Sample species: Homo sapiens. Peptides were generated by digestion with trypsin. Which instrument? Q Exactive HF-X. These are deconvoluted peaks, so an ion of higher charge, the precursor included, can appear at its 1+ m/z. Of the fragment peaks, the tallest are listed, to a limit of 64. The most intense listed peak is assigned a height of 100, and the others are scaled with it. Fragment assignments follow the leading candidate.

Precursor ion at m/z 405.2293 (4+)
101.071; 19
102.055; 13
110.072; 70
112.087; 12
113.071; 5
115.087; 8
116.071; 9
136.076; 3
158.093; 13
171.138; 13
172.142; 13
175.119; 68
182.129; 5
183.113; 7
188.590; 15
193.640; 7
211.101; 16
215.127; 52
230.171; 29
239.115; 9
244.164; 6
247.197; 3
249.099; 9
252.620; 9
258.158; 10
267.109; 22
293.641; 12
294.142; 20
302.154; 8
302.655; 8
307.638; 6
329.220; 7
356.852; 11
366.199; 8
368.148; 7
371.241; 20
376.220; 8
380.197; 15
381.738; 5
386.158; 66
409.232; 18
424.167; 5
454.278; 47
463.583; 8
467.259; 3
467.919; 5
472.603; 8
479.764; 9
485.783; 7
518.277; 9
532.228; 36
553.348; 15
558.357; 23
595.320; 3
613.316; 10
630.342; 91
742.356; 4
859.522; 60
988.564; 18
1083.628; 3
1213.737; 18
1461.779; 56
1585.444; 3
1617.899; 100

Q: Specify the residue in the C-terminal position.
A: The residue is arginine (R).

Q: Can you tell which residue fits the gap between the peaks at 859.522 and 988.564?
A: The residue matching the gap of 129.042 is glutamate (E), residue mass 129.043.

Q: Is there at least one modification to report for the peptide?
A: Yes, report a TMT 6/10/11-plex tag on the N-terminus and a TMT 6/10/11-plex tag on K6.

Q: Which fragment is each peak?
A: 175.119 -> y1 | 381.738 -> y4++ | 859.522 -> y5 | 988.564 -> y6 | 193.640 -> b1++ | 258.158 -> b2++ | 630.342 -> b3 | 380.197 -> b4++ | 158.093 -> y1-NH3 | 485.783 -> y6-H2O++ | 613.316 -> b3-NH3 | 742.356 -> b4-NH3 | 1617.899 -> p | 102.055 -> imm. E | 112.087 -> imm. R-NH3 | 230.171 -> cleaved tag

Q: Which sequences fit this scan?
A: (+229.16)-REDEPK(+229.16)TER, 99%

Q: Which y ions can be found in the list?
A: y1, y4, y5 and y6.

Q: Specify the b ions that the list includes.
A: b1, b2, b3 and b4.

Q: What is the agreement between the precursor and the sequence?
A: The error is -0.4 ppm, given a calculated m/z of 405.2295.

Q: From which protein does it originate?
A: E3 ubiquitin-protein ligase TRIM56 (TRIM56, Q9BRZ2), residues 396 to 404.